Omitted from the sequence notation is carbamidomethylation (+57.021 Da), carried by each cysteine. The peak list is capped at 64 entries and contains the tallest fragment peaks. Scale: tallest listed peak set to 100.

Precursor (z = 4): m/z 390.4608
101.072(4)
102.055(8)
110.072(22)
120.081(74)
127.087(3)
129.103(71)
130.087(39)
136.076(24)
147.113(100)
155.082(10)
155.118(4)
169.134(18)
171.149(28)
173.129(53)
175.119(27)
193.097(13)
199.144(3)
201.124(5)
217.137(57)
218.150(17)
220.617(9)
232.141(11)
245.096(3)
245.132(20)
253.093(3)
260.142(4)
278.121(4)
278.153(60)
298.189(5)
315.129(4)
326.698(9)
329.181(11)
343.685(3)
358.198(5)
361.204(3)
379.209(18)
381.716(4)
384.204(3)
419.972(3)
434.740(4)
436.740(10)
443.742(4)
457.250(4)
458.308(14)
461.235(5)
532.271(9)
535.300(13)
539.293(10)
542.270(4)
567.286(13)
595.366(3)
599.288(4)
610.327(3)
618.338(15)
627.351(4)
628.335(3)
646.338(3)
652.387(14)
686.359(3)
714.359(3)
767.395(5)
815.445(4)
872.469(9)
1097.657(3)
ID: TVSKVDHFLANEAK, 0.90
Elemental formula: C69H111N19O22; Precursor mass error: -0.6 ppm; Share of listed intensity explained: 47%; Cleavages seen: 6 of 13; Protein: 6-phosphogluconate dehydrogenase, decarboxylating (ppm-2, Q7SFZ4); Taxon: Neurospora crassa; Neutral mass: 1557.814 Da
Assigned peaks: imm E = 102.055; imm H = 110.072; imm F = 120.081; y1-H2O = 129.103; y1-NH3 = 130.087; y1 = 147.113; a2 = 173.129; b2 = 201.124; y2 = 218.150; int(ANE) = 315.129; y3-H2O = 329.181; b7^2 = 384.204; y4 = 461.235; y5 = 532.271; y6-H2O = 627.351; y6-NH3 = 628.335; b7 = 767.395

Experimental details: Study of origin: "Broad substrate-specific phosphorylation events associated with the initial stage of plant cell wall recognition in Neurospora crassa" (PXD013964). Taxonomy: Neurospora crassa. For digestion, trypsin was used. The mass spectrometer was Q Exactive.